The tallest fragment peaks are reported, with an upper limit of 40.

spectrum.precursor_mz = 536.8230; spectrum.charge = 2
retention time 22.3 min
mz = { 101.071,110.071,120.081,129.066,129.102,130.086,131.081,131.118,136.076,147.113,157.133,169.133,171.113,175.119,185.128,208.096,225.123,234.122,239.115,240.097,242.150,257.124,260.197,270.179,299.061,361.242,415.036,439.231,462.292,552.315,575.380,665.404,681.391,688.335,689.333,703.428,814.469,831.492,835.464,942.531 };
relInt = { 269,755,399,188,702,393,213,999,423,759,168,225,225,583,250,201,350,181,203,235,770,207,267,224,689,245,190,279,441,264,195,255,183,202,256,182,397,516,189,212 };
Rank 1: LQQQITTLK
Match probability: 0.99
PTMs: none; Error: +2.5 ppm; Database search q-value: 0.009; Source protein: Cilia- and flagella-associated protein 157 (PCOR1329_LOCUS80238, A0ABN9XXB8); Neutral mass: 1071.631 Da
Fragment assignments: 101.071 (immonium Q) | 129.102 (y1-18) | 130.086 (y1-17) | 147.113 (y1) | 225.123 (b2-17) | 242.150 (b2) | 260.197 (y2) | 361.242 (y3) | 462.292 (y4) | 575.380 (y5) | 703.428 (y6) | 814.469 (y7-17) | 831.492 (y7) | 942.531 (y8-17)

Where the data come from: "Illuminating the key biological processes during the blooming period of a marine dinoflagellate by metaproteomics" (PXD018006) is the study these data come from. The specimen is from Prorocentrum donghaiense. Experimental condition: material: cells (field phytoplankton); setting: coastal sea, dinoflagellate bloom area; extract: tryptic peptides, high-pH reversed-phase fraction. Proteins were proteolysed with trypsin. Recorded with HCD fragmentation (instrument: Q Exactive HF).